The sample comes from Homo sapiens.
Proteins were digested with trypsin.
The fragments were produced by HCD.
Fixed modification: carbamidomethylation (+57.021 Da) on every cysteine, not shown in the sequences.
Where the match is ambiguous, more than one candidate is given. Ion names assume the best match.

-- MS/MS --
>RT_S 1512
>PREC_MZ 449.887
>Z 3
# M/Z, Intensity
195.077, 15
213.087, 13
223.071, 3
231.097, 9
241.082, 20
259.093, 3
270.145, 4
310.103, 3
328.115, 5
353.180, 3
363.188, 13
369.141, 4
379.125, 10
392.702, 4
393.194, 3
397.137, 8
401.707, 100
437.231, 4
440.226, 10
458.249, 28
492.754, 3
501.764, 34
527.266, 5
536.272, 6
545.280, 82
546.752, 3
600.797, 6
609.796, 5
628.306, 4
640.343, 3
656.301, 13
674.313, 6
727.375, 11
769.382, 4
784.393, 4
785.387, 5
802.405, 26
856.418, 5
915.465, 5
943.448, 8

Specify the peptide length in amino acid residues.
12 residues.

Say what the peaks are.
363.19  y3 +SEK
353.18  y6++ +RAD
802.41  y7 +P
401.71  y7++
458.25  y8++ +I
501.76  y9++ +S
545.28  y10++ +S
609.80  y11++ +E
259.09  b2 +EE
784.39  y7-H2O
392.70  y7-H2O++
393.19  y7-NH3++
492.75  y9-H2O++
536.27  y10-H2O++
600.80  y11-H2O++
241.08  b2-H2O
328.12  b3-H2O
231.10  a2
440.23  int. PRAD
656.30  int. PRADSE

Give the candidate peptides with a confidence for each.
EESSIPRADSEK
Certainty: very high, 99%